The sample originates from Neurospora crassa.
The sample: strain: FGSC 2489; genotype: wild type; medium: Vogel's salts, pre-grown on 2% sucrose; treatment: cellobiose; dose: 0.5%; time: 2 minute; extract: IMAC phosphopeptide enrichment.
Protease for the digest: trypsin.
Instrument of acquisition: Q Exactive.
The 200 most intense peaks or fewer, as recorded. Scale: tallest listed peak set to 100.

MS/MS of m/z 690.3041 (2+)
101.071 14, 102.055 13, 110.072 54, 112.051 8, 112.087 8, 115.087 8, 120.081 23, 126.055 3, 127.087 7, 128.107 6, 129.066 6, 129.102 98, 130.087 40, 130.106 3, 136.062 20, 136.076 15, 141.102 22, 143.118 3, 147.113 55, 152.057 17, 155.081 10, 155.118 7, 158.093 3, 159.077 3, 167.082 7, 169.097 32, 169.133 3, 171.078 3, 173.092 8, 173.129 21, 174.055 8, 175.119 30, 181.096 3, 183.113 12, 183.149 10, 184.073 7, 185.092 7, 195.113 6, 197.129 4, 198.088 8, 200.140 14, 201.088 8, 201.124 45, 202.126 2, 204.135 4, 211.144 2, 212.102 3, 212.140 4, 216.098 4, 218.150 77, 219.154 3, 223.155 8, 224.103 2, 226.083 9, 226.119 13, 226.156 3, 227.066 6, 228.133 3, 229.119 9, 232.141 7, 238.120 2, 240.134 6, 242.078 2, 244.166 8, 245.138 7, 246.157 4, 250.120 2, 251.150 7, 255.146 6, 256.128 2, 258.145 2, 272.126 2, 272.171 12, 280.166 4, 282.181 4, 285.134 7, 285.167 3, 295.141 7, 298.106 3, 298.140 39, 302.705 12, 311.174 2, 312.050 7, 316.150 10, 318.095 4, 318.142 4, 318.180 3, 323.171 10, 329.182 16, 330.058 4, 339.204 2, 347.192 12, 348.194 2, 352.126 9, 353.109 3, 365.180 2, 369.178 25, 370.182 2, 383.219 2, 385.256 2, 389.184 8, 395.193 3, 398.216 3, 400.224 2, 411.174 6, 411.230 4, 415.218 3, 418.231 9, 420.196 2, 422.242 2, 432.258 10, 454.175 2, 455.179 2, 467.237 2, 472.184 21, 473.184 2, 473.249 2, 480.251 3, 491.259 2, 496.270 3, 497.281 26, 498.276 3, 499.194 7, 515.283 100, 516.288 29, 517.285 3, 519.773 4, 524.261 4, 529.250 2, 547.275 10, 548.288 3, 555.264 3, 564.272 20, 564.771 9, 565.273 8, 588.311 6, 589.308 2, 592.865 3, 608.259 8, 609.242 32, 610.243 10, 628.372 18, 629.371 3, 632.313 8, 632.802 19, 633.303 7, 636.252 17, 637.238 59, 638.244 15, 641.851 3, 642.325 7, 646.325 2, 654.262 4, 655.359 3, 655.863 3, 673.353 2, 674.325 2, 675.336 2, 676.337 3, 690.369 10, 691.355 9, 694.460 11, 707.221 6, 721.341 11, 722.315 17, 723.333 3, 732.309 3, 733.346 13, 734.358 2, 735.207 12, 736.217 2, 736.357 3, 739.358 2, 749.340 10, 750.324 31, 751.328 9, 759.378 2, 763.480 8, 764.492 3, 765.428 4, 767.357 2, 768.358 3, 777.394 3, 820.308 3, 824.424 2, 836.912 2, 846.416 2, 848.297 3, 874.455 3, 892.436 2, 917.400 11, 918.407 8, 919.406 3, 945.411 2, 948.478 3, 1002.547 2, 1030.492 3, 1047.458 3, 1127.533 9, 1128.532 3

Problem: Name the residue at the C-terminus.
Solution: Residue: lysine (K).

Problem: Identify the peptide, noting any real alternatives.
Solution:
* QDGS(ph)FHIPAEAK 99%

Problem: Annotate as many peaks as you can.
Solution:
| m/z | ion |
|---|---|
| 515.28 | y5 |
| 129.10 | y1-H2O |
| 218.15 | y2 |
| 147.11 | y1 |
| 110.07 | Imm-H |
| 201.12 | y2-NH3 |
| 130.09 | y1-NH3 |
| 298.14 | internal-PAE |
| 516.29 | y5 13C |
| 369.18 | internal-PAEA |
| 120.08 | Imm-F |
| 628.37 | y6 |
| 329.18 | y3-H2O |
| 101.07 | a1 |
| 200.14 | y2-H2O |
| 102.06 | Imm-E |
| 735.21 | b6-NH3 |
| 347.19 | y3 |
| 418.23 | y4 |
| 226.08 | b2-H2O |
| 227.07 | b2-NH3 |
| 216.10 | a2 |
| 654.26 | b6-H3PO4 |
| 282.18 | internal-IPA |
| 765.43 | y7 |
| 519.77 | y10-H3PO4^2+ |
| 130.11 | y1-H2O 13C |
| 398.22 | internal-FHI |
| 219.15 | y2 13C |
| 848.30 | b7-NH3 |
| 629.37 | y6 13C |
| 272.13 | internal-AEA |
| 767.36 | b7-H3PO4 |
| 491.26 | y9-H3PO4^2+ |
| 202.13 | y2-NH3 13C |
| 348.19 | y3 13C |
| 400.22 | y4-H2O |
| 736.22 | b6-NH3 13C |
| 370.18 | internal-PAEA 13C |
| 383.22 | y7^2+ |

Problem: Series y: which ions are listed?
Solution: y1, y2, y3, y4, y5, y6 and y7.

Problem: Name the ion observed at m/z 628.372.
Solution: m/z 628.372 is assigned as y6, that is, the last 6 residues (IPAEAK), charge 1+.